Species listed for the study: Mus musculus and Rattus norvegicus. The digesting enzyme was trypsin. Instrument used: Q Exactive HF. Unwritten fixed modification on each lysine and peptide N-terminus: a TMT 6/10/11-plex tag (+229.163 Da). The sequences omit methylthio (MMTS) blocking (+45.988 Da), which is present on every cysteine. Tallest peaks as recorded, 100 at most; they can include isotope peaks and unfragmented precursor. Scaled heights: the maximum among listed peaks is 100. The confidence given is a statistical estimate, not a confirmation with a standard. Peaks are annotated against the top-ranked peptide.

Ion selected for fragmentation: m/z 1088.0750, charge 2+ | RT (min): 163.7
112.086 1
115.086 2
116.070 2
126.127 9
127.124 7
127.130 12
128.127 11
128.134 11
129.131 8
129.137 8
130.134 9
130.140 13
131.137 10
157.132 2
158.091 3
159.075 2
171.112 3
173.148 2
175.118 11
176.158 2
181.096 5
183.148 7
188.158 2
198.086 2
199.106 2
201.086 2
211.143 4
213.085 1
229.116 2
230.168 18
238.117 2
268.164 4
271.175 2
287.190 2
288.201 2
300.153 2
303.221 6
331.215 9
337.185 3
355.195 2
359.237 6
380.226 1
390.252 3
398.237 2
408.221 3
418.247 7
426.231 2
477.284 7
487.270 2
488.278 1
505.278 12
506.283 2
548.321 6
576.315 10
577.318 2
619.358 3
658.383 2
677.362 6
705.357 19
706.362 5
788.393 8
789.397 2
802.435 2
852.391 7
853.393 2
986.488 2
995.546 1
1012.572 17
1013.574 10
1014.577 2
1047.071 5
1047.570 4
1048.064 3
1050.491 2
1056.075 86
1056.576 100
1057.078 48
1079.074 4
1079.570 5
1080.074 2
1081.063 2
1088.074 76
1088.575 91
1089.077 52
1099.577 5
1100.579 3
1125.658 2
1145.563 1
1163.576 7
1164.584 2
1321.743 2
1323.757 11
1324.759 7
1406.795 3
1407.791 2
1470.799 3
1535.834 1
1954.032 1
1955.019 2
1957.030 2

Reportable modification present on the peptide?
Yes; oxidation on M6.

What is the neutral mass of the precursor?
By the relation M = (m/z − 1.00728) × 2, M is 2174.135 Da.

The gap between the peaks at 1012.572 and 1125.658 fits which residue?
They sit 113.086 apart, and that matches leucine or isoleucine (L/I) (residue mass 113.084).

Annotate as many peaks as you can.
112.086 = immonium R-NH3; 126.127 = tag reporter; 127.124 = tag reporter; 127.130 = tag reporter; 128.127 = tag reporter; 128.134 = tag reporter; 129.131 = tag reporter; 129.137 = tag reporter; 130.134 = tag reporter; 130.140 = tag reporter; 131.137 = tag reporter; 158.091 = y1-NH3; 159.075 = int. SA; 171.112 = int. LG; 175.118 = y1; 181.096 = int. PT-H2O; 183.148 = int. IP-CO; 199.106 = int. PT; 201.086 = int. AE; 211.143 = int. IP; 229.116 = int. VE; 230.168 = cleaved tag; 268.164 = int. PLG; 271.175 = y2-NH3; 288.201 = y2; 300.153 = int. AVE; 303.221 = a1; 331.215 = b1; 355.195 = int. PLGS; 359.237 = y3; 390.252 = a2; 418.247 = b2; 426.231 = int. PLGSA; 477.284 = a3; 487.270 = b3-H2O; 488.278 = b3-H2O isotope; 505.278 = b3; 506.283 = b3 isotope; 548.321 = a4; 576.315 = b4; 577.318 = b4 isotope; 658.383 = y6; 677.362 = a5; 705.357 = b5; 706.362 = b5 isotope; 788.393 = b6-CH4SO; 789.397 = b6-CH4SO isotope; 802.435 = y8; 852.391 = b6; 853.393 = b6 isotope; 986.488 = b8-CH4SO; 995.546 = y10-NH3; 1012.572 = y10; 1013.574 = y10 isotope; 1014.577 = y10 2nd isotope; 1050.491 = b8; 1056.075 = prec-CH4SO++; 1056.576 = prec-CH4SO++ isotope; 1057.078 = prec-CH4SO++ 2nd isotope; 1079.074 = prec-H2O++; 1079.570 = prec-H2O++ isotope; 1080.074 = prec-H2O++ 2nd isotope; 1088.074 = prec++; 1088.575 = prec++ isotope; 1089.077 = prec++ 2nd isotope; 1099.577 = b9-CH4SO; 1100.579 = b9-CH4SO isotope; 1125.658 = y11; 1145.563 = b9-H2O; 1163.576 = b9; 1164.584 = b9 isotope; 1323.757 = y13; 1324.759 = y13 isotope; 1406.795 = y14-CH4SO; 1407.791 = y14-CH4SO isotope; 1470.799 = y14; 1535.834 = y15-CH4SO

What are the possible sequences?
TSSAEM(ox)PTIPLGSAVEAIR, probability 99%

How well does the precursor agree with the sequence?
m/z calculated: 1088.0801. Resulting error: -4.7 ppm.

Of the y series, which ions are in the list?
y1, y2, y3, y6, y8, y10, y11, y13 and y14.